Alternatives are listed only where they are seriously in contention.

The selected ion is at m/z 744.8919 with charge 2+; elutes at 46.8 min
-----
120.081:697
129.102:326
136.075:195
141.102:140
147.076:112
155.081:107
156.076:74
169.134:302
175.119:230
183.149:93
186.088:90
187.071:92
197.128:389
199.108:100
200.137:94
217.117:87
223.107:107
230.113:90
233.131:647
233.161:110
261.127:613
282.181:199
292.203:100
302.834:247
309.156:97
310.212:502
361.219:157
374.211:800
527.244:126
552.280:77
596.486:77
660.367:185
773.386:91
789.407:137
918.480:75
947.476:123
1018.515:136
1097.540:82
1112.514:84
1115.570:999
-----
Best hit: M(ox)LLPTQEAVESVR
Est. probability: 99%
Next best: none in contention
Mods: oxidation on M1; Molecular formula: C63H109N17O22S; Bonds covered: 7 of 12; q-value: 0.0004
Labelled peaks:
| m/z | ion |
|---|---|
| 175.119 | y1 |
| 197.128 | b2-64 |
| 199.108 | PT internal |
| 230.113 | TQ internal |
| 233.131 | a2 |
| 261.127 | b2 |
| 310.212 | b3-64 |
| 361.219 | y3 |
| 374.211 | b3 |
| 527.244 | PTQEA internal |
| 660.367 | y6 |
| 789.407 | y7 |
| 1018.515 | y9 |
| 1115.570 | y10 |

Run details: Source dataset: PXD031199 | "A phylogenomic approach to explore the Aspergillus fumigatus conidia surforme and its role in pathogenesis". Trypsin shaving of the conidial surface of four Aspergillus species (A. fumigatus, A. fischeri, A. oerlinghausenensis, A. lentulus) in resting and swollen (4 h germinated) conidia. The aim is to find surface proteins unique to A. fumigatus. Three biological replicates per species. The sample: material: conidial surface peptides (trypsin shaving); medium: potato dextrose agar. The digest was prepared with trypsin. Spectra were acquired on Q Exactive HF.